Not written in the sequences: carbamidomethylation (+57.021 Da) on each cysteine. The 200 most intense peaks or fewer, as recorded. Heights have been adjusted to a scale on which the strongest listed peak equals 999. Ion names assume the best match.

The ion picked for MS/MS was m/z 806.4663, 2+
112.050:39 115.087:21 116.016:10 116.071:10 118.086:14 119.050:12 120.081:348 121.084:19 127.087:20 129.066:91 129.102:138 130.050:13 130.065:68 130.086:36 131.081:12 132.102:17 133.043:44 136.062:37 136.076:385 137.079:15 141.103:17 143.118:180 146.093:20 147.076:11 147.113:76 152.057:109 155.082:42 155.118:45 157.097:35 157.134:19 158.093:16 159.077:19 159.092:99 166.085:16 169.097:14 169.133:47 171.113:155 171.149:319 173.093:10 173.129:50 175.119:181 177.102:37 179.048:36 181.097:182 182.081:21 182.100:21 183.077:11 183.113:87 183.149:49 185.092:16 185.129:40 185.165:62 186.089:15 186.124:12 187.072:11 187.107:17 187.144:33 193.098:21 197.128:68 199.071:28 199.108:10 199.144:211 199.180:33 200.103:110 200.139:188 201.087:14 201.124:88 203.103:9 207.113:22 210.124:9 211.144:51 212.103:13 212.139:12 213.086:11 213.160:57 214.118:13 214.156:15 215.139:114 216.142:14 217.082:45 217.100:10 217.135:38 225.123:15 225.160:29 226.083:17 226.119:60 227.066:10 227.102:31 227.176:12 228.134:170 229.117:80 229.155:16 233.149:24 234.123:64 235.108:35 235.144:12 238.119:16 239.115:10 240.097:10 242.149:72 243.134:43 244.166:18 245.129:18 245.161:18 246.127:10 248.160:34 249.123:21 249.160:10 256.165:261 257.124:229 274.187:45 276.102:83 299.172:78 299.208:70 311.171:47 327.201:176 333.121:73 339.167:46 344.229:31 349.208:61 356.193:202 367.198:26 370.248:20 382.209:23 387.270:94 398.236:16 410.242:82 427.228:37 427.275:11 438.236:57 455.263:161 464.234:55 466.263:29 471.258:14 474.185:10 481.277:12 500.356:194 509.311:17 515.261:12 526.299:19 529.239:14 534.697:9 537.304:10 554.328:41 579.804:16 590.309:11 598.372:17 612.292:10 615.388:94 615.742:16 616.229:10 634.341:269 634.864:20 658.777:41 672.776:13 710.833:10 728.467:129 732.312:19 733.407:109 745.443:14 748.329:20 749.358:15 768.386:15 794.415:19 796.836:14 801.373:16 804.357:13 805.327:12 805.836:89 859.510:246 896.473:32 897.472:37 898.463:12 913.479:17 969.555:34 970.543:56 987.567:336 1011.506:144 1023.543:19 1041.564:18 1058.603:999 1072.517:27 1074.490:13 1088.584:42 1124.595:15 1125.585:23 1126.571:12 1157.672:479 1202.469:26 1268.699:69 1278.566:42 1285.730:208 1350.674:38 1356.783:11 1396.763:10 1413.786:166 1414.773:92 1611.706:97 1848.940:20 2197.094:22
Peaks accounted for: GA internal = 129.066; VG-CO internal = 129.102; VA-CO internal = 143.118; VG internal = 157.097; y1-NH3 = 158.093; VA internal = 171.113; a2 = 171.149; y1 = 175.119; LV-CO internal = 185.165; b2 = 199.144; IL-CO internal = 199.180; AQ internal = 200.103; QV-CO internal = 200.139; ID-CO internal = 201.124; LV internal = 213.160; IL internal = 227.176; QV internal = 228.134; ID internal = 229.117; b3 = 256.165; GAQ internal = 257.124; y2 = 274.187; AQV internal = 299.172; a4 = 299.208; b4 = 327.201; VGAQ internal = 356.193; y3-NH3 = 370.248; y3 = 387.270; QVAQ internal = 427.228; b5-NH3 = 438.236; b5 = 455.263; y4 = 500.356; b6-NH3 = 537.304; b6 = 554.328; y5 = 615.388; y6 = 728.467; y7 = 859.510; y8-H2O = 969.555; y8-NH3 = 970.543; y8 = 987.567; y9 = 1058.603; y10 = 1157.672; y11-NH3 = 1268.699; y11 = 1285.730; y13-NH3 = 1396.763; y13 = 1413.786
Assignment: VVGAQVAQMIDILVR (firm, 99%)
Monoisotopic mass: 1610.9178 Da; Share of listed intensity explained: 54%; Protein: Inactive pancreatic lipase-related protein 1 (Pnliprp1, Q5BKQ4); Taxon: Mus musculus; Measured neutral mass: 1610.918 Da; Residues the ladder does not order: none

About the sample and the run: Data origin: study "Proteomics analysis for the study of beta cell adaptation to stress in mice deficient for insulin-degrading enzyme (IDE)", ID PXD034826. This one is from Mus musculus. The sample: strain: NOD; material: pancreatic islets. Proteins were subjected to digestion with trypsin. Tandem mass spectra were obtained on timsTOF. Fragments with a clear isotope pattern were recalculated as singly charged ions.